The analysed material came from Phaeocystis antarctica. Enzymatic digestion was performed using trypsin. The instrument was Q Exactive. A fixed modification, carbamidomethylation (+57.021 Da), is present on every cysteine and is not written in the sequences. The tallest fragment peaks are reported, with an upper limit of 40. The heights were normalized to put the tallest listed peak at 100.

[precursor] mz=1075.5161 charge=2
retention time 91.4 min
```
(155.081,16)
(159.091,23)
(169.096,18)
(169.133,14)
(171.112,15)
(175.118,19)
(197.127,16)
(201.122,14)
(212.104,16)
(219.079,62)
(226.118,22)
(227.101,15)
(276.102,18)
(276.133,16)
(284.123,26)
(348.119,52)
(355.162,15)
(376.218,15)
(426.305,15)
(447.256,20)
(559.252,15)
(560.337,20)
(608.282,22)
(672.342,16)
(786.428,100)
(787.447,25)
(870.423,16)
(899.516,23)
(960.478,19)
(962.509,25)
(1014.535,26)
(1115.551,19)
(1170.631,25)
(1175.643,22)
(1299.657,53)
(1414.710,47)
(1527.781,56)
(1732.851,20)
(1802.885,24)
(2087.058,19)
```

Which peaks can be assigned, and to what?
786.428 y8+
219.079 b2+
1527.781 y15+
1299.657 y13+
348.119 b3+
1414.710 y14+
1014.535 y10+
284.123 b3-CH4SO+
1170.631 y12+
1802.885 y18+
899.516 y9+
447.256 y5+
560.337 y6+
276.133 int AGF
155.081 b2-CH4SO+
672.342 y7-NH3+
355.162 b4-CH4SO+
376.218 y4+
559.252 b6-CH4SO+
227.101 int PE

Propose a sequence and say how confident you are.
M(ox)AEAGFLDEGVDLPELAAGTK
Estimated confidence: 0.99

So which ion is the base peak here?
For m/z 786.428, the assignment is y8+: the last 8 residues (PELAAGTK), charge 1+.